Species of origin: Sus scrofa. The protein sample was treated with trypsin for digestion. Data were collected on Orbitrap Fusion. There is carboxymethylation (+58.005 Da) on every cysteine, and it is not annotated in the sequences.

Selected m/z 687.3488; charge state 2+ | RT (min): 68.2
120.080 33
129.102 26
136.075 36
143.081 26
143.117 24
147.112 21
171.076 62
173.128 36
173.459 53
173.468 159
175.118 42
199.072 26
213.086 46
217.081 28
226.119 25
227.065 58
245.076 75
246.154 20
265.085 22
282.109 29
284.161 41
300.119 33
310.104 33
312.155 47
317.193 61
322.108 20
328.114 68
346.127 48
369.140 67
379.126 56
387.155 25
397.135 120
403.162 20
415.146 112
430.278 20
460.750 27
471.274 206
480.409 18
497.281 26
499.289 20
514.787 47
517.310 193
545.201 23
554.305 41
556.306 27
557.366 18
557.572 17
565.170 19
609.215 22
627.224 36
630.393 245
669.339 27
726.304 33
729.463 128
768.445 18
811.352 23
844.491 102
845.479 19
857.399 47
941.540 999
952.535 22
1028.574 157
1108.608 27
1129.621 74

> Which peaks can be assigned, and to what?
y1 +R at 175.118, y2 +A at 246.154, y3 +A at 317.193, y4 +L at 430.278, y5 +S at 517.310, y6 +L at 630.393, y7 +V at 729.463, y8 +D at 844.491, y9 +P at 941.540, y9^2+ at 471.274, y10 +S at 1028.574, y10^2+ at 514.787, y11 +T at 1129.621, b2 +ED at 245.076, b3 +T at 346.127, b8 at 857.399, y11-18^2+ at 556.306, b2-18 at 227.065, b3-18 at 328.114, b4-18 at 415.146, b6-18 at 627.224, a2 at 217.081, int(AA) at 143.081, int(PD) at 213.086, int(SPD-18) at 282.109, int(SPD) at 300.119, int(PDV) at 312.155

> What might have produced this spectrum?
EDTSPDVLSLAAR
Confidence: near certain
Other possibilities: none found

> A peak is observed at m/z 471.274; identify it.
mz=471.274; ion=y9^2+; description=the last 9 residues (PDVLSLAAR), charge 2+